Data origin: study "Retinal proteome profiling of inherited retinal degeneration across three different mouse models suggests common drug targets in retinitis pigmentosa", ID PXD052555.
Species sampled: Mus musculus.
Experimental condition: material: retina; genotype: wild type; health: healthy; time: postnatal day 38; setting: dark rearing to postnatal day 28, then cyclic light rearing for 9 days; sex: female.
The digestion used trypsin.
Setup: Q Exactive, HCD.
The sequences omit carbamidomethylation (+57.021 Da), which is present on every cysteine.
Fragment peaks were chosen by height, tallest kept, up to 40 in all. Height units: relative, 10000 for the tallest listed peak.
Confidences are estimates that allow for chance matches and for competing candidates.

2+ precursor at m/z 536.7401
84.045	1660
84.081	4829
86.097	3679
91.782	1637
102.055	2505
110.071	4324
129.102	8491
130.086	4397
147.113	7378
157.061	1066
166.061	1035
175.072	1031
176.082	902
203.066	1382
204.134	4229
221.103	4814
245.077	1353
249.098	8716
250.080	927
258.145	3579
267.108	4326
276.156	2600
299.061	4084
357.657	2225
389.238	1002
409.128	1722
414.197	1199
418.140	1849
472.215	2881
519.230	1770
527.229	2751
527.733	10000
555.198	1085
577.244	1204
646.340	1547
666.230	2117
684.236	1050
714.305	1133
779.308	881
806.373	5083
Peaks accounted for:
* 84.05 = imm E-H2O
* 84.08 = imm K-NH3
* 86.10 = imm L/I
* 102.06 = a1
* 110.07 = imm H
* 129.10 = y1-H2O
* 130.09 = y1-NH3
* 147.11 = y1
* 249.10 = b2-H2O
* 258.15 = y2-H2O
* 267.11 = b2
* 276.16 = y2
* 389.24 = y3
* 409.13 = b3-H2O
* 418.14 = int. CEQ
* 472.22 = y7++
* 527.73 = p-H2O++
* 555.20 = int. HCEQ
* 646.34 = y5
* 666.23 = b5-H2O
* 684.24 = b5
* 779.31 = b6-H2O
* 806.37 = y6
Peptide call: EHCEQLEK
Assignment confidence: 99%
Modified residues: only the fixed ones
Elemental formula: C43H69N13O17S
Mass error: +0.1 ppm
Backbone bonds with an ion: 6 of 7
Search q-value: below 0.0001
Species: Mus musculus